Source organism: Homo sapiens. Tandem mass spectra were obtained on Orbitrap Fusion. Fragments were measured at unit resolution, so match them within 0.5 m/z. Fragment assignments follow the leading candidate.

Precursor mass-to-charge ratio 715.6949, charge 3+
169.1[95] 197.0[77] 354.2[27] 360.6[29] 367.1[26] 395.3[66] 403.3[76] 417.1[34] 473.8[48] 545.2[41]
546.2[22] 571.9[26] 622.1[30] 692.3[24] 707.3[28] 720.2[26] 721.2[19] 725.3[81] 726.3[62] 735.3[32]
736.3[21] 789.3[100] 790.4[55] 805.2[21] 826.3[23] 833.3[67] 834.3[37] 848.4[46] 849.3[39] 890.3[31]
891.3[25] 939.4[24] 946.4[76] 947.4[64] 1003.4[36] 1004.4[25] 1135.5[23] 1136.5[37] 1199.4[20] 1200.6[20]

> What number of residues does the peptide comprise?
A total of 17 residues.

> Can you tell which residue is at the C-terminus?
The residue is arginine (R).

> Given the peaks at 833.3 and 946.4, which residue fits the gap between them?
The peaks are 113.1 apart, matching leucine or isoleucine (L/I) with residue mass 113.1.

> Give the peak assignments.
789.3,y7+
946.4,b6+
833.3,b5+
395.3,y7++
790.4,y7+ M+1
473.8,b6++
848.4,b6-H3PO4+
545.2,y5+
834.3,b5+ M+1
1003.4,y9+
417.1,y3+
735.3,b5-H3PO4+
890.3,y8+
360.6,b4++
367.1,b1+
571.9,b8++
720.2,b4+
1004.4,y9+ M+1
692.3,y6+
1199.4,y11+

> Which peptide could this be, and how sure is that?
[TMT6plex]-HS[Phospho]EGLLPVITPM[Oxidation]AGNQR
Chance of being right: 99%